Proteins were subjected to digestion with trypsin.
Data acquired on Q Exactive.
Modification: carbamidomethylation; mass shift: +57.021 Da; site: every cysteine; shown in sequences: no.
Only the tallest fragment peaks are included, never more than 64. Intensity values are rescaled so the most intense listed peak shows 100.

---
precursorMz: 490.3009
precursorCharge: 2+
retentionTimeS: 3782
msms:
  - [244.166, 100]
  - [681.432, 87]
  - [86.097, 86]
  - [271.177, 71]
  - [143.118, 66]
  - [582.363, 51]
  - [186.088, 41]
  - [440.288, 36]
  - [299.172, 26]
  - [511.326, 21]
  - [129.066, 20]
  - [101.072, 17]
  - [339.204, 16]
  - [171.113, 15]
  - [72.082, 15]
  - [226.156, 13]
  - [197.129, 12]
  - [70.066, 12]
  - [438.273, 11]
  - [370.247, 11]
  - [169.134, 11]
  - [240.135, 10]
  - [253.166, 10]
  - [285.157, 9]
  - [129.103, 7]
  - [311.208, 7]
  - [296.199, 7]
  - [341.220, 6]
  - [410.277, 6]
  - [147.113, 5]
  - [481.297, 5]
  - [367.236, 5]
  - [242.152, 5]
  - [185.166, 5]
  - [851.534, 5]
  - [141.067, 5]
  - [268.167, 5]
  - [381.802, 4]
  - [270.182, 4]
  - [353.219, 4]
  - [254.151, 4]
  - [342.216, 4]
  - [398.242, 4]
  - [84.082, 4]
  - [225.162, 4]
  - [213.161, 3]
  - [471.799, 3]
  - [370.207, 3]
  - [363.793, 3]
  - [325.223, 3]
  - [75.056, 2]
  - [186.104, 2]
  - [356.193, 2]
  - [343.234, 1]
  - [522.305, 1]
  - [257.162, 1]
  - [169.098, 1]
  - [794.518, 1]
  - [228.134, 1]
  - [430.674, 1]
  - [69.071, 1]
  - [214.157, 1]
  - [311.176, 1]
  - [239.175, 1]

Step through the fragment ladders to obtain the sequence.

Taking the precursor at m/z 490.3009 with its charge of 2+, we get a neutral mass of 978.587 Da.

y ladder, read from the C-terminal end, beginning with water plus a proton (19.018):
y1 147.113: +128.095 = K
y2 244.166: +97.053 = P
y3 343.234: +99.068 = V
y4 440.288: +97.054 = P
y5 511.326: +71.038 = A
y6 582.363: +71.037 = A
y7 681.432: +99.069 = V
y8 794.518: +113.086 = L/I
y9 851.534: +57.016 = G
Beyond the last y ion, up to the whole peptide (MH+): 128.06 = a gap that may be Q, or A + G (this step gives no order)

b series from the N-terminal end, starting value H+ (1.007):
b? 129.066: +128.059 = a gap that may be Q, or A + G (this step gives no order)
b? 186.088: +57.022 = G
b? 299.172: +113.084 = L/I
b? 398.242: +99.070 = V

Together the steps give [gap 128.059]GLVAAPVPK, with each open stretch written as its mass. L stands for leucine or isoleucine, which have the same mass.

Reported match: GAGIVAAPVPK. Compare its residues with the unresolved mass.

The gap of 128.059 is GA, calculated 128.059.
The peptide's calculated mass is 978.586 Da.

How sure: 99%
Identified fragments: {"P immonium": 70.066, "V immonium": 72.082, "K-NH3 immonium": 84.082, "L/I immonium": 86.097, "a2": 101.072, "b2": 129.066, "y1-H2O": 129.103, "int. GI-CO": 143.118, "y1": 147.113, "int. AP": 169.098, "int. PV-CO": 169.134, "int. GI": 171.113, "int. IV-CO": 185.166, "b3": 186.088, "int. PV": 197.129, "int. IV": 213.161, "y2-H2O": 226.156, "int. AAP": 240.135, "int. AGI": 242.152, "y2": 244.166, "int. APV": 268.167, "int. GIV": 270.182, "a4": 271.177, "b4": 299.172, "y3-H2O": 325.223, "int. VAAP": 339.204, "y7^2+": 341.220, "y3": 343.234, "a5": 370.247, "b5": 398.242, "y4": 440.288, "prec-H2O^2+": 481.297, "y5": 511.326, "b7-H2O": 522.305, "y6": 582.363, "y7": 681.432, "y8": 794.518, "y9": 851.534}